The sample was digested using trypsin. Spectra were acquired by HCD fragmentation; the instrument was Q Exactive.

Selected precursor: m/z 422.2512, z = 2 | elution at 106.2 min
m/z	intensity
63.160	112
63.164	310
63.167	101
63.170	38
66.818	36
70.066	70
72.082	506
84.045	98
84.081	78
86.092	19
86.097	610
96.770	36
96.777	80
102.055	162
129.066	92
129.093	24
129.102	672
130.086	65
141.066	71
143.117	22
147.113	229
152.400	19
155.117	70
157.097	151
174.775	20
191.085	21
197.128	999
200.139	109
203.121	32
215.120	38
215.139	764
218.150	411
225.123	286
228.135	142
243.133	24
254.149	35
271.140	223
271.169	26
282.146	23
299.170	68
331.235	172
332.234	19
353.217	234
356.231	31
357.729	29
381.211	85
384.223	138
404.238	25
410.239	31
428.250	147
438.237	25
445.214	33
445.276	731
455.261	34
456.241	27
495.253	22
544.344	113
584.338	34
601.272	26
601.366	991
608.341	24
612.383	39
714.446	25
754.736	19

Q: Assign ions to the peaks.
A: V immonium at 72.082; E-H2O immonium at 84.045; K-NH3 immonium at 84.081; L/I immonium at 86.097; a1 at 102.055; y1-H2O at 129.102; y1-NH3 at 130.086; y1 at 147.113; int(GV) at 157.097; y2-H2O at 200.139; a2 at 215.139; y2 at 218.150; b2-H2O at 225.123; int(NL) at 228.135; b2 at 243.133; int(GVN) at 271.140; b3-H2O at 282.146; int(NLA) at 299.170; y3 at 331.235; y7++ at 357.729; b4-H2O at 381.211; int(LGVN) at 384.223; y4-NH3 at 428.250; y4 at 445.276; b5-H2O at 495.253; y5 at 544.344; y6-NH3 at 584.338; y6 at 601.366; b6-H2O at 608.341; y7 at 714.446

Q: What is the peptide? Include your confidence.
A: ELGVNLAK (very high, 99%)

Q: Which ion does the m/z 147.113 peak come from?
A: The peak at m/z 147.113 is assigned to y1, which represents the last residue (K), charge 1+.

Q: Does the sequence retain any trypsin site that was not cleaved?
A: None were missed.

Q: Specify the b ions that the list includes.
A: b2.